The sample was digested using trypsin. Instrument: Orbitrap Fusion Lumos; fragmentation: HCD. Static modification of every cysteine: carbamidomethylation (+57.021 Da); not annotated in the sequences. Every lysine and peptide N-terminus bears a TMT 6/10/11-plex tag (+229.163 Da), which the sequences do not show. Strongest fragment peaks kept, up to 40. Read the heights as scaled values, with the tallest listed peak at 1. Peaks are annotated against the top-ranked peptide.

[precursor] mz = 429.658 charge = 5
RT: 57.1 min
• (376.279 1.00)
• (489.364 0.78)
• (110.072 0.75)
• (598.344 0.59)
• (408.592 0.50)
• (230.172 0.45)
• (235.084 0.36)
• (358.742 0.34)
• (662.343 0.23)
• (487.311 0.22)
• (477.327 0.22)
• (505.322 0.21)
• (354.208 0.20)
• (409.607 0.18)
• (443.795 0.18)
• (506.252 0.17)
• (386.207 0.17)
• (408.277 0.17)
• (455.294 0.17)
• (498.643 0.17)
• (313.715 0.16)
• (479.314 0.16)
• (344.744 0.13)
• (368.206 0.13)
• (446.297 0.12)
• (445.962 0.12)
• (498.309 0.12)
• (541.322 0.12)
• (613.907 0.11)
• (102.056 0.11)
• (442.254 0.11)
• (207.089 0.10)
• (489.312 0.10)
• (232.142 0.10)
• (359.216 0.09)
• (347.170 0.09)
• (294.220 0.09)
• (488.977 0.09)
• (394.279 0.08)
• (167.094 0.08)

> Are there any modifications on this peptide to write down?
Yes, as follows: oxidation on M10.

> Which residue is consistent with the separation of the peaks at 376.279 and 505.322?
Observed 129.043, residue mass 129.043, matched to glutamate (E).

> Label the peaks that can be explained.
376.279 y1, 110.072 immonium H, 230.172 tag ion, 358.742 b2^2, 487.311 y2-H2O, 505.322 y2, 409.607 b7^3, 443.795 b4^2, 408.277 b3^2, 455.294 b8^3, 498.643 b9^3+i, 479.314 b5^2, 498.309 b9^3, 613.907 b7^2, 102.056 immonium E, 294.220 b1^2

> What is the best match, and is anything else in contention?
KEVAALRHEM(+15.99)EK
Probability correct: 0.99

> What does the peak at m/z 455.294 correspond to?
m/z 455.294 is b8^3: the first 8 residues (KEVAALRH), charge 3+.

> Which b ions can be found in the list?
b1, b2, b3, b4, b5, b7, b8 and b9.